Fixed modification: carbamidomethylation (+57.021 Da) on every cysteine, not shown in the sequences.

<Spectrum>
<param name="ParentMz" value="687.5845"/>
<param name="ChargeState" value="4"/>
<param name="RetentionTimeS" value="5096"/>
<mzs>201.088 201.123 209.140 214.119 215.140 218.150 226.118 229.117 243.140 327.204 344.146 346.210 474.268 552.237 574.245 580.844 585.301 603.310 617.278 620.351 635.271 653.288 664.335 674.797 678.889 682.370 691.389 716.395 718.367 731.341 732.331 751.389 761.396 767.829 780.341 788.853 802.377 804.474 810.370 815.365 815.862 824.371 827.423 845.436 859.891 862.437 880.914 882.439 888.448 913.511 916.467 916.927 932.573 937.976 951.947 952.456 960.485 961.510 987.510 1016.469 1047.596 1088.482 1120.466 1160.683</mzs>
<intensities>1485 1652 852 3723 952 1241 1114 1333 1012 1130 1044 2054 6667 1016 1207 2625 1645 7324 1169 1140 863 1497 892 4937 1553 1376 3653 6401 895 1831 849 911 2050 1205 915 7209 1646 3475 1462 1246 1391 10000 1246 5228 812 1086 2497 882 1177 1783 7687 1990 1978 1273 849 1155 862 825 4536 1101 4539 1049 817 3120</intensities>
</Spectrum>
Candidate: NKSEDSTKDDIDLDALAAEIEGAGAAK - 99%
PTMs: none
Mass error: -2.0 ppm
Bonds covered: 15 of 26
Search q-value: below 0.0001
Species: Homo sapiens
Order not fixed by the main ion series: N1-D5, S6-D10, G22-A23, G24-A25, A26-K27
Fragment annotation: y2 218.150, y4 346.210, y6 474.268, y7 603.310, y8 716.395, y9 845.436, y10 916.467, y11 987.510, b5 574.245, b10 1120.466, b11++ 617.278, b12++ 674.797, b13++ 731.341, b14++ 788.853, b15++ 824.371, b16++ 880.914, b18++ 951.947, b19++ 1016.469, y2-NH3 201.123, y7-H2O 585.301, y9-H2O 827.423, b2-NH3 226.118, b14-NH3++ 780.341, b15-H2O++ 815.365, b15-NH3++ 815.862, internal AE 201.088, internal DI 229.117, internal ALAA 327.204, internal DDI 344.146, b18++ isotope 952.456

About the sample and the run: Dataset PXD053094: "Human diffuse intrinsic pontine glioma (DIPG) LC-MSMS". The analysed material came from Homo sapiens. Experimental condition: material: anti-Flag immunoprecipitate from whole-cell lysate; extract: Flag affinity pull-down, SDS-PAGE gel bands. Protein digestion was performed with trypsin. The peptide ions were fragmented by HCD; the mass spectrometer was Q Exactive HF.